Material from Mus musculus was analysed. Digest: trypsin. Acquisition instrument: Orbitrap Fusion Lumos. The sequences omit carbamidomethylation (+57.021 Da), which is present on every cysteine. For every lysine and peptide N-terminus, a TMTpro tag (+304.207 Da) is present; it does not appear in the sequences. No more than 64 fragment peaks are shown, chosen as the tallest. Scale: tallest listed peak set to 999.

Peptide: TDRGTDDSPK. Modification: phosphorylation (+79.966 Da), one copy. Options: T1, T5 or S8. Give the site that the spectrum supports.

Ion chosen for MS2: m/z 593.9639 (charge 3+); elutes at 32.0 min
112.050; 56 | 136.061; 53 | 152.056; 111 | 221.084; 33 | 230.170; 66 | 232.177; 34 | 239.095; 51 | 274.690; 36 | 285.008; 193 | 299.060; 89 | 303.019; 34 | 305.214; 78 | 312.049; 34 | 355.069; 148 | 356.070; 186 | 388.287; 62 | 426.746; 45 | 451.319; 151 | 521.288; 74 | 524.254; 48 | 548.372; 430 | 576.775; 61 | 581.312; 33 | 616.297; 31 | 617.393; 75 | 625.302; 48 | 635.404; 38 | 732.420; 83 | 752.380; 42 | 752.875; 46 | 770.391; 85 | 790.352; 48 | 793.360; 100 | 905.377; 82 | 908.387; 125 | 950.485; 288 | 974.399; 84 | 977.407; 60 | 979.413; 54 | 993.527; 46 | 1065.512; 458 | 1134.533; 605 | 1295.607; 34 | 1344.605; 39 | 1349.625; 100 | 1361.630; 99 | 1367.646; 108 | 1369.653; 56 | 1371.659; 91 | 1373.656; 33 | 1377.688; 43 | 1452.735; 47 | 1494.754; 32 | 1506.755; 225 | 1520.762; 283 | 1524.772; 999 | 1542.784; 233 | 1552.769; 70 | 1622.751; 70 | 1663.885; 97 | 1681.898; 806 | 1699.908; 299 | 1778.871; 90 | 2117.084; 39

There is a fit between b6 at 950.485 and b7 at 1065.512 and S8, and none between b6 at 950.485 and b7 at 1065.512 and T5. A modification at S8 accounts for b2 at 521.288, b6 at 950.485 and b7 at 1065.512, whereas one at T1 does not. Position of the modification: S8. Written out: TDRGTDDS(ph)PK.

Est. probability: 99%
Peaks accounted for:
mz,ion
274.69,y2^2+
305.21,intact tag
451.32,y1
521.29,b2
524.25,b7-H2O^2+
548.37,y2
581.31,y8-H3PO4^2+
616.30,b9-H3PO4^2+
617.39,y3-H3PO4
732.42,y4-H3PO4
950.49,b6
1065.51,b7
1134.53,b8-H3PO4